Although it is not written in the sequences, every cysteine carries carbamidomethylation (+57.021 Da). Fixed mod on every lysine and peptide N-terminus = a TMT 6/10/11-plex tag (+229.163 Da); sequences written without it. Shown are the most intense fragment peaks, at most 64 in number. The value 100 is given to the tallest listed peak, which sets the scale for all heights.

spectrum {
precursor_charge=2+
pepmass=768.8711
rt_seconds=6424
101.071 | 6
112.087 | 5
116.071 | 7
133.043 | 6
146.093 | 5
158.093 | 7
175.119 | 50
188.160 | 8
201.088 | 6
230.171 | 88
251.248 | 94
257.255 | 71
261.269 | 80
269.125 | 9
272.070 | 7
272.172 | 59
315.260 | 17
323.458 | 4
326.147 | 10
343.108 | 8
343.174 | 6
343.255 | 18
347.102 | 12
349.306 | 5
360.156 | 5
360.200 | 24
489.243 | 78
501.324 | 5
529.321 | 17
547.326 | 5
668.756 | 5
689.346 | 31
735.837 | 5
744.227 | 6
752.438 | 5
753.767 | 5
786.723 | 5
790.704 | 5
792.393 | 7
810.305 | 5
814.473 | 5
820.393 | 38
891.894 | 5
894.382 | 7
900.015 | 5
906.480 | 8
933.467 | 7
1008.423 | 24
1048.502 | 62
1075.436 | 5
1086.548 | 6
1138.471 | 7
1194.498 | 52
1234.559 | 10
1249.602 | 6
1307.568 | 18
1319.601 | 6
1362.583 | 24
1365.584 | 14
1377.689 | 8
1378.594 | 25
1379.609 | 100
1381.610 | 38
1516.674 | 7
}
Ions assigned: y1 (175.119) | y3 (360.200) | y4 (489.243) | y8 (1008.423) | y10 (1194.498) | b1 (343.255) | b3 (529.321) | b4 (689.346) | b5 (820.393) | b6 (933.467) | b7 (1048.502) | b9 (1234.559) | y1-NH3 (158.093) | y3-NH3 (343.174) | a1 (315.260) | a3 (501.324) | a5 (792.393) | GEC internal (347.102) | MLD internal (360.156) | Q immonium (101.071) | R-NH3 immonium (112.087) | C(cam) immonium (133.043) | tag ion (230.171)
Best hit: IGECMLDEGQR
Assignment confidence: very strong
Modified residues: only the fixed ones; Formula: C59[13C]4H106N17[15N]O22S2; Calculated monoisotopic mass: 1535.7275 Da; Mass error: +0.1 ppm; Backbone bonds with an ion: 9 of 10; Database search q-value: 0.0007; Protein: Uncharacterized protein (MGAL_10B083169, A0A8B6CU91); Residues: 109-119; Precursor neutral mass: 1535.728 Da; Stretches of unproven order: G2-E3

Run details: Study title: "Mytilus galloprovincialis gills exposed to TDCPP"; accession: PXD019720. Source organism: Mytilus galloprovincialis. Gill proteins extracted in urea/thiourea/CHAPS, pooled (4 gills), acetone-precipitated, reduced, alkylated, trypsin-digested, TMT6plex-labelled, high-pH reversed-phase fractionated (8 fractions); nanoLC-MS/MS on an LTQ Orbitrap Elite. Recorded for this sample: run type: fraction series; material: gills; mixed conditions: control, solvent control (acetone) and TDCPP 10 µg/L at 7 and 28 days; extract: high pH reversed-phase peptide fraction; fraction: fraction 1. Cleaved with trypsin. The spectra were recorded on LTQ Orbitrap Elite.